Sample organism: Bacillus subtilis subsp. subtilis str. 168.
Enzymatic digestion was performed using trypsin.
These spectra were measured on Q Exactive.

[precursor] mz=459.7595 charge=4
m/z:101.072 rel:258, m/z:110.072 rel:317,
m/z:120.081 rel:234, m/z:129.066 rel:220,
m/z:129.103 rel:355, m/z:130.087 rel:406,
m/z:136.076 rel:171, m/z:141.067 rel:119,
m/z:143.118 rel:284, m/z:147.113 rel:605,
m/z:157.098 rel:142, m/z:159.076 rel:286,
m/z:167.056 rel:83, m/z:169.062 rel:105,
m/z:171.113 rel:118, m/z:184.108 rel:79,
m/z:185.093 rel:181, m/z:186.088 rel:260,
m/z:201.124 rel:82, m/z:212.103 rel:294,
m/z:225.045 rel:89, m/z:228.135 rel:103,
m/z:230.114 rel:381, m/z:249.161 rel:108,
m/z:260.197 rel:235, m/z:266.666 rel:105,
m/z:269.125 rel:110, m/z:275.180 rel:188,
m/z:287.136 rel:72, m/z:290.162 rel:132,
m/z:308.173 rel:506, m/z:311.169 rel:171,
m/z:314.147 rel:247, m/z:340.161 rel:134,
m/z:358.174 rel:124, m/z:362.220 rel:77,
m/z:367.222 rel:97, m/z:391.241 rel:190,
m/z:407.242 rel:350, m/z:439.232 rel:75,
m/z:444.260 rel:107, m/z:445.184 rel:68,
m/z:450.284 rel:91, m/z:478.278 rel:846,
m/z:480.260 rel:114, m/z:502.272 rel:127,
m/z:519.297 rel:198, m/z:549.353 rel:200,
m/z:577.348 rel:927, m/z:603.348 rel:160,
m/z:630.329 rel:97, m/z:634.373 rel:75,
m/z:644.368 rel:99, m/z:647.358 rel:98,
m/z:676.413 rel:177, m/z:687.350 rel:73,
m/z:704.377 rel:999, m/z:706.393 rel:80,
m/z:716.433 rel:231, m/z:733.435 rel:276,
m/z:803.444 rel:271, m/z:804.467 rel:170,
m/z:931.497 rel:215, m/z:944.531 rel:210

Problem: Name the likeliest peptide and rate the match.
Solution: GLHVAVVGATGAVGQQMLK
Match probability: 0.99

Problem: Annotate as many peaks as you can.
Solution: 101.072 imm. Q | 110.072 imm. H | 129.066 int(GA) | 129.103 y1-18 | 130.087 y1-17 | 141.067 int(TG-18) | 143.118 a2 | 147.113 y1 | 157.098 int(VG) | 159.076 int(TG) | 171.113 b2 | 186.088 int(GQ) | 212.103 int(GAT-18) | 228.135 int(VGA) | 230.114 int(GAT) | 260.197 y2 | 287.136 int(GATG) | 290.162 b3-18 | 308.173 b3 | 314.147 int(GQQ) | 367.222 b8^2+ | 391.241 y3 | 407.242 b4 | 444.260 b10-18^2+ | 445.184 int(GQQM) | 450.284 a5 | 478.278 b5 | 502.272 y4-17 | 519.297 y4 | 549.353 a6 | 577.348 b6 | 630.329 y5-17 | 647.358 y5 | 676.413 b7 | 687.350 y6-17 | 704.377 y6 | 706.393 y15-18^2+ | 733.435 b8 | 803.444 y7 | 804.467 b9 | 931.497 y9 | 944.531 b11-18

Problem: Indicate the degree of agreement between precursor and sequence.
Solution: +0.1 ppm, based on a calculated m/z of 459.7595.

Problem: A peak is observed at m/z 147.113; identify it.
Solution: m/z 147.113 is assigned as y1, that is, the last residue (K), charge 1+.

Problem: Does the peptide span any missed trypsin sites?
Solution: Missed cleavages: none.